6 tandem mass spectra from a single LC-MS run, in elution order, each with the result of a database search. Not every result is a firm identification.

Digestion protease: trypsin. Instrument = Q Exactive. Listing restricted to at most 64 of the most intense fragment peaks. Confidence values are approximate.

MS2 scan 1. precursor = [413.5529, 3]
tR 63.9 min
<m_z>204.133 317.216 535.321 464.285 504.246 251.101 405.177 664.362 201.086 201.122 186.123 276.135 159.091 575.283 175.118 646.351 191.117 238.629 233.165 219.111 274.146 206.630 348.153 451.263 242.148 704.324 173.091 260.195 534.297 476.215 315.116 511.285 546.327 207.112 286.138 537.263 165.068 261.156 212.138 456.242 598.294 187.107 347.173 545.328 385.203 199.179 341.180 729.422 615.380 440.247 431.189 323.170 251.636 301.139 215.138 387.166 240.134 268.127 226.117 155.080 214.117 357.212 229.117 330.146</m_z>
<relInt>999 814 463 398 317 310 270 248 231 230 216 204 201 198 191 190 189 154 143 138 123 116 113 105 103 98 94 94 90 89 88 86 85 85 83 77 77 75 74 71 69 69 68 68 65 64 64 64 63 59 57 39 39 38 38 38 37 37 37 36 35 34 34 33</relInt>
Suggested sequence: MKE[+14.0157]TAEAFLGK
Probability correct: 50%
Other possibilities: MK[+14.0157]ETAEAFLGK (35%)
Too few site-determining ions to place the modification firmly.
Precursor neutral mass: 1237.637 Da
Fragment annotation (first sequence): 155.080 int. TA-H2O; 173.091 int. TA; 186.123 y2-H2O; 187.107 y2-NH3; 191.117 int. AF-CO; 201.086 int. AE; 204.133 y2; 219.111 int. AF; 233.165 int. FL-CO; 261.156 int. FL; 317.216 y3; 330.146 int. EAF-H2O; 348.153 int. EAF; 464.285 y4; 504.246 b4; 535.321 y5; 575.283 b5; 646.351 y6-H2O; 664.362 y6; 704.324 b6

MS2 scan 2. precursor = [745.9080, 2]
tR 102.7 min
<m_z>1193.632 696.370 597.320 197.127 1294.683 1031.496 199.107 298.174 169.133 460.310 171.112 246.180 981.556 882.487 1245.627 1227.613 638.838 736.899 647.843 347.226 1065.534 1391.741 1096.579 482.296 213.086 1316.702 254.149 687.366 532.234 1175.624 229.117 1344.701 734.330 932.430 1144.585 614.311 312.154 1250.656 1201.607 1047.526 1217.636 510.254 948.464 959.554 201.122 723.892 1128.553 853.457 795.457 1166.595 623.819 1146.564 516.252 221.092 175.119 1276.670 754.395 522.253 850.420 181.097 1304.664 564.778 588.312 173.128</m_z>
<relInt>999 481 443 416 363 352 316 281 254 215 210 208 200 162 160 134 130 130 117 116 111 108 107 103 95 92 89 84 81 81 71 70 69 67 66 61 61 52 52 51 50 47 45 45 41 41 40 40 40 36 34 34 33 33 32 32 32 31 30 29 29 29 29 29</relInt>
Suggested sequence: VPTPDVSVVDLTVK with a sodium ion in place of a proton (+21.982 Da) (unlocalised)
Probability correct: 90%
Precursor neutral mass: 1489.801 Da
Fragment annotation: 169.133 a2; 171.112 int. PT-CO; 173.128 int. TV-CO; 181.097 int. PT-H2O; 197.127 b2; 199.107 int. PT; 201.122 int. TV; 213.086 int. PD; 246.180 y2; 298.174 b3; 312.154 int. PDV; 347.226 y3; 460.310 y4; 510.254 b5; 588.312 y11-H2O^2+; 597.320 y5; 638.838 y12-H2O^2+; 647.843 y12^2+; 687.366 y13-H2O^2+; 696.370 y13^2+; 736.899 precursor-H2O^2+; 795.457 y7; 882.487 y8; 981.556 y9; 1031.496 b10; 1096.579 y10; 1144.585 b11; 1175.624 y11-H2O; 1193.632 y11; 1217.636 a12; 1227.613 b12-H2O; 1245.627 b12; 1276.670 y12-H2O; 1294.683 y12; 1316.702 a13; 1344.701 b13; 1391.741 y13

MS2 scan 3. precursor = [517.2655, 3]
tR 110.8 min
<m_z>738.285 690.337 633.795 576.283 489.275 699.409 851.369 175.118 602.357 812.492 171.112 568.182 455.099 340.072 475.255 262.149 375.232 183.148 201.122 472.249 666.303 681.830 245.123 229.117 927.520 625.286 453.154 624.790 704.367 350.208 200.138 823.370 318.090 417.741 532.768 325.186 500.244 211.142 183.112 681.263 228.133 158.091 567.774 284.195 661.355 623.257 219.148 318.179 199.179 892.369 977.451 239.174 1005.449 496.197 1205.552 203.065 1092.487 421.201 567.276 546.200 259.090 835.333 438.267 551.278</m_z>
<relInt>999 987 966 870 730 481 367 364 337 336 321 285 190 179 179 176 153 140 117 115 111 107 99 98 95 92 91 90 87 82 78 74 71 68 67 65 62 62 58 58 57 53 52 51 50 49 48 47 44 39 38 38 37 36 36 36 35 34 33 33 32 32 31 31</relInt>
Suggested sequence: GIVDSEDLPLNISR and a sodium ion in place of a proton (+21.982 Da), position not fixed by the fragments
Probability correct: 90%
Precursor neutral mass: 1548.775 Da
Fragment annotation: 158.091 y1-NH3; 171.112 b2; 175.118 y1; 183.112 int. IS-H2O; 183.148 int. LP-CO; 200.138 int. LN-CO; 201.122 int. IS; 203.065 int. DS; 211.142 int. LP; 228.133 int. LN; 229.117 int. DL; 245.123 y2-NH3; 262.149 y2; 325.186 int. PLN; 350.208 y6^2+; 375.232 y3; 438.267 int. LPLN; 453.154 int. VDSE[+21.9819]; 472.249 y4-NH3; 489.275 y4; 602.357 y5; 623.257 b6; 681.830 y12-NH3^2+; 690.337 y12^2+; 699.409 y6; 738.285 b7; 812.492 y7; 823.370 a8; 851.369 b8; 927.520 y8

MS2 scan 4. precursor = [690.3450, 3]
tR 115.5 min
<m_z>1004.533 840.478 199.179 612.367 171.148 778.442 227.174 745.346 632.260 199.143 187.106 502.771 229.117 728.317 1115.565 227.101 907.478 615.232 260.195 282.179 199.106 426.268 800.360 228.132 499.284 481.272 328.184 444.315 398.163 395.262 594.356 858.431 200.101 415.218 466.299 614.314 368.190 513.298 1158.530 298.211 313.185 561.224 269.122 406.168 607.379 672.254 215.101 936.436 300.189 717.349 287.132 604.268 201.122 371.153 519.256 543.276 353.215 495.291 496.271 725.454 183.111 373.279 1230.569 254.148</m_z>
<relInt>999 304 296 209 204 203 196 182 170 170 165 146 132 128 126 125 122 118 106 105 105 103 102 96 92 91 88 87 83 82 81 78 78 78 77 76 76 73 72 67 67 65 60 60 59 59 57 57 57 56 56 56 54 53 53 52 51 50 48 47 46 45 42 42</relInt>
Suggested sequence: VVISAPSADAPMFVMGVNNK and a sodium ion in place of a proton (+21.982 Da), position not fixed by the fragments
Probability correct: 35%
Precursor neutral mass: 2068.013 Da
Fragment annotation: 171.148 a2; 199.143 b2; 800.360 y15^2+

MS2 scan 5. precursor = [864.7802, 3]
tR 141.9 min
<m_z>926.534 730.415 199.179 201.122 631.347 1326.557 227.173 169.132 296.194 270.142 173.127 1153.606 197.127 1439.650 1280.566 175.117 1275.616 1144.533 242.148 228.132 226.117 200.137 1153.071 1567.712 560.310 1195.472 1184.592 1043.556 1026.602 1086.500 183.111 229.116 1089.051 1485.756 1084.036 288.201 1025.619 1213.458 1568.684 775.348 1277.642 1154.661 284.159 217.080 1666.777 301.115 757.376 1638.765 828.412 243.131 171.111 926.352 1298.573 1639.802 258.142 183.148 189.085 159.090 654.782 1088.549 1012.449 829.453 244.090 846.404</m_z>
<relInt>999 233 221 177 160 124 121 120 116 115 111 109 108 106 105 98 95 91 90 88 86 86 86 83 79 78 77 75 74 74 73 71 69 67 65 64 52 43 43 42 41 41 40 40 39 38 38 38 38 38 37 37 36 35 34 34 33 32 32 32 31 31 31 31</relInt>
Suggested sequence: TSVEDQDELSSLLQVPIVAGTVNR with a sodium ion in place of a proton (+21.982 Da); the site is not settled
Probability correct: 40%
Precursor neutral mass: 2591.319 Da
Fragment annotation: 175.117 y1; 189.085 b2; 228.132 int. VAG; 258.142 int. GTV; 270.142 b3-H2O; 926.352 b8; 926.534 y9; 1025.619 y10; 1088.549 y20^2+; 1089.051 y20^2+ isotope; 1153.071 y21^2+; 1195.472 b11-H2O; 1213.458 b11; 1326.557 b12; 1439.650 b13; 1567.712 b14; 1638.765 a15; 1666.777 b15

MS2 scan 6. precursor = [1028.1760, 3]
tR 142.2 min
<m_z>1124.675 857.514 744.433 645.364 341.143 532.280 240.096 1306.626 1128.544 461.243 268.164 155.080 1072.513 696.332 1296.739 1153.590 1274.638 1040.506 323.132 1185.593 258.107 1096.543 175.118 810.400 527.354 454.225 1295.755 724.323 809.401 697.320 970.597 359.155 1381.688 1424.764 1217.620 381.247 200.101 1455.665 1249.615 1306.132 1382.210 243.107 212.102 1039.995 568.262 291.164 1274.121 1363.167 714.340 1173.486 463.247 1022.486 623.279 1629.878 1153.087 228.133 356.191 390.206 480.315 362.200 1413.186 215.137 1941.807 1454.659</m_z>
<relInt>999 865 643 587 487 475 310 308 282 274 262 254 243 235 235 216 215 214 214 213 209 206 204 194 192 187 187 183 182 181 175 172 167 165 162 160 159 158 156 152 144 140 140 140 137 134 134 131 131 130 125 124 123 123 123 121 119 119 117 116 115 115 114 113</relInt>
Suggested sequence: EQTLNQILTEM[+15.9949]DGFEGNPGIIVIAATNR plus a sodium ion in place of a proton (+21.982 Da), site not determined
Probability correct: 90%
Precursor neutral mass: 3081.506 Da
Fragment annotation: 155.080 int. PG; 175.118 y1; 212.102 int. NP; 215.137 int. TL; 228.133 int. LN; 240.096 b2-H2O; 243.107 int. NQ; 258.107 b2; 268.164 int. PGI; 341.143 b3-H2O; 356.191 int. LNQ; 359.155 b3; 381.247 int. PGII; 390.206 y3; 454.225 b4-H2O; 461.243 y4; 480.315 int. PGIIV; 532.280 y5; 568.262 b5-H2O; 645.364 y6; 696.332 b6-H2O; 697.320 b6-NH3; 714.340 b6; 744.433 y7; 809.401 b7-H2O; 810.400 b7-NH3; 857.514 y8; 970.597 y9; 1022.486 precursor-NH3^3+; 1096.543 y21-CH4SO^2+; 1124.675 y11; 1128.544 y21^2+; 1306.132 y24^2+; 1306.626 y24^2+ isotope; 1413.186 y26^2+; 1424.764 y14; 1941.807 b17-NH3